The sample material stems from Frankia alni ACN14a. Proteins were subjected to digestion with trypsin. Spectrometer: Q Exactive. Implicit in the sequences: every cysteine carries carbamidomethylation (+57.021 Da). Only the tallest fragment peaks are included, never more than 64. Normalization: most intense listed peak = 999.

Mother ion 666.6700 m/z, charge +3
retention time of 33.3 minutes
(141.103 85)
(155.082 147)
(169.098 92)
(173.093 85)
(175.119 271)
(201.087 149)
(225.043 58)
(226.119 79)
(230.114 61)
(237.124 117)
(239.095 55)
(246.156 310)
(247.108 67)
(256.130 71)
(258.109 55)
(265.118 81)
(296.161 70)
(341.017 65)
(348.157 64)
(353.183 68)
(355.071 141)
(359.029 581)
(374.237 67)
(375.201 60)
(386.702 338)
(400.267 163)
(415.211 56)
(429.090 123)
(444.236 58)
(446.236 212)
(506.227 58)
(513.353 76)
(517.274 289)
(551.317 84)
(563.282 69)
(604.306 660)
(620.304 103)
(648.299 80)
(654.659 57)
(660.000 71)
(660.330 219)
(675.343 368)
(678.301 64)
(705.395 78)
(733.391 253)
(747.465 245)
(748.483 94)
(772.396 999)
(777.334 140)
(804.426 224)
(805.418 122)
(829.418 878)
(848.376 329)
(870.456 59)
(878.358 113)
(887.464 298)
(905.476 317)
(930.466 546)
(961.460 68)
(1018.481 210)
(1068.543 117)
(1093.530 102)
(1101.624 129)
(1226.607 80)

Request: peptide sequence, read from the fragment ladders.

The 3+ precursor at m/z 666.6700 corresponds to a neutral mass of 1996.988 Da.

y series, read from the C-terminus, beginning at water plus a proton (19.018):
y1 175.119: +156.101 = R
y2 246.156: +71.037 = A
y3 375.201: +129.045 = E
y4 446.236: +71.035 = A
y5 517.274: +71.038 = A
y6 604.306: +87.032 = S
y7 675.343: +71.037 = A
y8 772.396: +97.053 = P
y9 829.418: +57.022 = G
y10 930.466: +101.048 = T
y11 1093.530: +163.064 = Y
Last y ion to MH+: 904.47 = unidentified residues

b series | from N-terminus | start H+ (1.007):
b? 563.282: +562.275 = unidentified residues
b? 620.304: +57.022 = G
b? 733.391: +113.087 = L/I
b? 804.426: +71.035 = A
b? 905.476: +101.050 = T
b? 1068.543: +163.067 = Y
b? 1226.607: +158.064 = possibly A + S, or G + T (order not shown)

These singly charged ions give only part of the sequence: [gap 562.275]GLATYTGPASAAEAR. I and L are not distinguished.

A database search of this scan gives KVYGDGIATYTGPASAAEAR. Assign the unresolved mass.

562.275 = KVYGD (calculated 562.275)
Total: 1996.985 Da calculated, 1996.988 Da from the precursor.

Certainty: high
Fragment assignments: [(141.103, "int. PA-CO"), (155.082, "int. GP"), (169.098, "int. PA"), (173.093, "int. AT"), (175.119, "y1"), (201.087, "int. AE"), (226.119, "int. GPA"), (230.114, "int. ASA"), (237.124, "int. TY-CO"), (246.156, "y2"), (247.108, "int. TY-H2O"), (256.130, "int. TGP"), (265.118, "int. TY"), (375.201, "y3"), (386.702, "y8++"), (415.211, "y9++"), (444.236, "b9-H2O++"), (446.236, "y4"), (517.274, "y5"), (563.282, "b5"), (604.306, "y6"), (620.304, "b6"), (675.343, "y7"), (705.395, "a7"), (733.391, "b7"), (772.396, "y8"), (804.426, "b8"), (829.418, "y9"), (887.464, "b9-H2O"), (905.476, "b9"), (930.466, "y10"), (1068.543, "b10"), (1093.530, "y11"), (1226.607, "b12")]